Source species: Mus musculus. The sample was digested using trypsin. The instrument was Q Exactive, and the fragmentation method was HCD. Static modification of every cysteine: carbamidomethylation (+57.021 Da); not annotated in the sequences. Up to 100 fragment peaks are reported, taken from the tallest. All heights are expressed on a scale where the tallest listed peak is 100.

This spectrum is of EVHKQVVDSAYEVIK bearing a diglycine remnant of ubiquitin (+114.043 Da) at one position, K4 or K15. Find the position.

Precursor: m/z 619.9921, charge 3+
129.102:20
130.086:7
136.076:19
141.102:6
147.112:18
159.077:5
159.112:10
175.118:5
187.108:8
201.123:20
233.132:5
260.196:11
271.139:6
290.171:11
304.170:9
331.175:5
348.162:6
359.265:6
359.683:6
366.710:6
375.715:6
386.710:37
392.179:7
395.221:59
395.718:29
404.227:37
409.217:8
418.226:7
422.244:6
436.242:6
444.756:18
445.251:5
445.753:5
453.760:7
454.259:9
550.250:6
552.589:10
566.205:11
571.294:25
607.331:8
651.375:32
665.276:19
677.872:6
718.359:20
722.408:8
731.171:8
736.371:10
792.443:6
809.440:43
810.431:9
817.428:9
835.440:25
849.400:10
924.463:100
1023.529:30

Site assignment: K4 (EVHK[GG]QVVDSAYEVIK). The site that agrees with y5 at 651.375, y7 at 809.440 and y8 at 924.463 is K4 and not K15.

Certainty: 99%
Annotated peaks:
147.112,y1
260.196,y2
359.265,y3
651.375,y5
722.408,y6
809.440,y7
924.463,y8
1023.529,y9
736.371,b5
835.440,b6
418.226,b6^2+
129.102,y1-18
130.086,y1-17
348.162,b3-18
718.359,b5-18
359.683,b5-18^2+
817.428,b6-18
409.217,b6-18^2+
201.123,a2
159.077,internal SA
392.179,internal YEV
607.331,internal VHK[GG]Q
136.076,imm(Y)